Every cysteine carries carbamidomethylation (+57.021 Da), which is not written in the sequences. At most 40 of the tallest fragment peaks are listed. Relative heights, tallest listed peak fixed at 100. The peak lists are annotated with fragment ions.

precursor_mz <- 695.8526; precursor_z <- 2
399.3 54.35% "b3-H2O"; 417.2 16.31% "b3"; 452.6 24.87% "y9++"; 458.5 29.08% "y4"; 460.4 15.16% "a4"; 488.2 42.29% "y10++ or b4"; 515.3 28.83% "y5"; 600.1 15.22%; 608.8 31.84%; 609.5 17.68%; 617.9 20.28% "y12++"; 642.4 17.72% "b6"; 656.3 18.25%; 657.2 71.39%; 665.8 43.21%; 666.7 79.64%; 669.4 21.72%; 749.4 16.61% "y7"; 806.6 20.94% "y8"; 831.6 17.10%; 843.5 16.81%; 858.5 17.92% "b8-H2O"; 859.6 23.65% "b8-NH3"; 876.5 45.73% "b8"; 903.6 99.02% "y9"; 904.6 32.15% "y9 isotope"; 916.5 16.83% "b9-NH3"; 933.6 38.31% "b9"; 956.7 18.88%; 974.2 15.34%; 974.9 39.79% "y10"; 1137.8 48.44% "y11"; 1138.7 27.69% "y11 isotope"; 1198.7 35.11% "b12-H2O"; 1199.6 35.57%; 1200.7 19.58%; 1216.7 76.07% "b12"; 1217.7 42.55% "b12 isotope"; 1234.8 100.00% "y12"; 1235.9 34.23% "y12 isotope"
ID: RPYAPGPHGPGQ[Deamidated]R, probability 0.95
PTMs: deamidation on Q12 | Elemental formula: C61H91N21O17 | Theoretical neutral mass: 1389.6902 Da | Precursor error: +0.3 ppm | Share of listed intensity explained: 70% | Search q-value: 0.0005 | Protein match: Small ribosomal subunit protein uS4 (rpsD, P21466) | Location: 29-41 | Protein's organism: Bacillus subtilis | Observed mass: 1389.691 Da

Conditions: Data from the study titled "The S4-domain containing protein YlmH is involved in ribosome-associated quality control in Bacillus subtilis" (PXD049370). Species of origin: Bacillus subtilis subsp. subtilis str. 168. Sample conditions: strain: 168; material: cells; medium: LB; extract: anti-FLAG affinity pull-down, in-gel tryptic digest. Proteins were subjected to digestion with trypsin. Acquired on Q Exactive Plus. Expect fragment mass errors of up to 0.5 m/z.